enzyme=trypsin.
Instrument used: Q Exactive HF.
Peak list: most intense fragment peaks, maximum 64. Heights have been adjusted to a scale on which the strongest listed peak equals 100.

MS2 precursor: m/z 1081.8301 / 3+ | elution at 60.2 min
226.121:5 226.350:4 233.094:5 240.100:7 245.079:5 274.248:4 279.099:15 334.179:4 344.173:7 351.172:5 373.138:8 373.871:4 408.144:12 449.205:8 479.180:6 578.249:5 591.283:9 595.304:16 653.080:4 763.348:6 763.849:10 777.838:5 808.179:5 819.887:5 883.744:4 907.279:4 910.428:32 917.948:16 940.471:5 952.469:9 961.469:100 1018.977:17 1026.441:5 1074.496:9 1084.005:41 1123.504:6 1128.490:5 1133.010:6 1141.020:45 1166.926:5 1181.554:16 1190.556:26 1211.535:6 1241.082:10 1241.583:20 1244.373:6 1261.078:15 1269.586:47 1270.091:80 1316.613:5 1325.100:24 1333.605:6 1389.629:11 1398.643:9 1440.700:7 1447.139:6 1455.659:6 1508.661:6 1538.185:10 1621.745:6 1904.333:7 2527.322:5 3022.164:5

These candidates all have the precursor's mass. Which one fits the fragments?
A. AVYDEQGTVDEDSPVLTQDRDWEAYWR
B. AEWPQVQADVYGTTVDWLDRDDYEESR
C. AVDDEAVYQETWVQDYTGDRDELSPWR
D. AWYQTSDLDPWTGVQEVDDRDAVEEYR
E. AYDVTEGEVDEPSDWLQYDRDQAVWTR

Choose A, AVYDEQGTVDEDSPVLTQDRDWEAYWR. Matching the b and y ions to the spectrum gives 19 for A, 2 for B, 0 for C, 0 for D and 1 for E.

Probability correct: 99%
Ion assignments: 595.304: y4 | 910.428: y6 | 1181.554: y8 | 591.283: y8 2+ | 763.348: y11 2+ | 819.887: y12 2+ | 917.948: y14 2+ | 961.469: y15 2+ | 1018.977: y16 2+ | 1141.020: y18 2+ | 1190.556: y19 2+ | 1241.082: y20 2+ | 1269.586: y21 2+ | 1333.605: y22 2+ | 1455.659: y24 2+ | 334.179: b3 | 449.205: b4 | 578.249: b5 | 1325.100: b23 2+ | 344.173: y2-NH3 | 1508.661: y11-NH3 | 1621.745: y12-NH3 | 952.469: y15-H2O 2+ | 1074.496: y17-H2O 2+ | 1261.078: y21-NH3 2+ | 1389.629: y23-NH3 2+ | 1447.139: y24-NH3 2+ | 245.079: internal DE | 279.099: internal YD | 373.138: internal DEQ | 408.144: internal YDE | 763.849: y11 2+ iso1 | 1241.583: y20 2+ iso1 | 1270.091: y21 2+ iso1